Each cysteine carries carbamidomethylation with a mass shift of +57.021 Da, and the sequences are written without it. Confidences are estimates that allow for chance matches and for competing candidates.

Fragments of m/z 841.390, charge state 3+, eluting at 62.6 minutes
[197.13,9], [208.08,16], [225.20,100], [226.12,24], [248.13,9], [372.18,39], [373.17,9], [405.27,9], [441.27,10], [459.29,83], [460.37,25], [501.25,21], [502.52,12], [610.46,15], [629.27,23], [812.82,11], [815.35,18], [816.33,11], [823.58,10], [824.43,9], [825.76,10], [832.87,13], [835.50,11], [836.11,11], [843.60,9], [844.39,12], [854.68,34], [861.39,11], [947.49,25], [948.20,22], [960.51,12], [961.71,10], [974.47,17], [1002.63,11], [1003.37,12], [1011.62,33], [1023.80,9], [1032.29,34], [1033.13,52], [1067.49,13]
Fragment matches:
mz,ion
248.13,y2
459.29,y4
861.39,y7
960.51,y8
610.46,y10++
825.76,y14++
225.20,b2
372.18,b3
501.25,b4
629.27,b5
815.35,b6
974.47,b16++
1032.29,b17++
441.27,y4-H2O
197.13,a2
844.39,y7-NH3 or a7
373.17,b3 isotope
460.37,y4 isotope
816.33,b6 isotope
ID: SHFEQWGTLTDCVVMRDPNTK with an M+1 precursor (0.50); anything else (0.50)
Observed mass: 2521.148 Da (M+1 peak)

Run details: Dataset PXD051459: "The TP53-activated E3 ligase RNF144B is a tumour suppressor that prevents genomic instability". The sample derives from Mus musculus. Recorded for this sample: material: oncogene-expressing (E1A, HRas G12V) mouse embryonic fibroblasts; genotype: control shRNA (Renilla); medium: DMEM with 10% FBS. Protease: trypsin. Acquisition details: instrument Orbitrap Eclipse, fragmentation HCD. The fragment scans are low resolution (about ±0.5 m/z).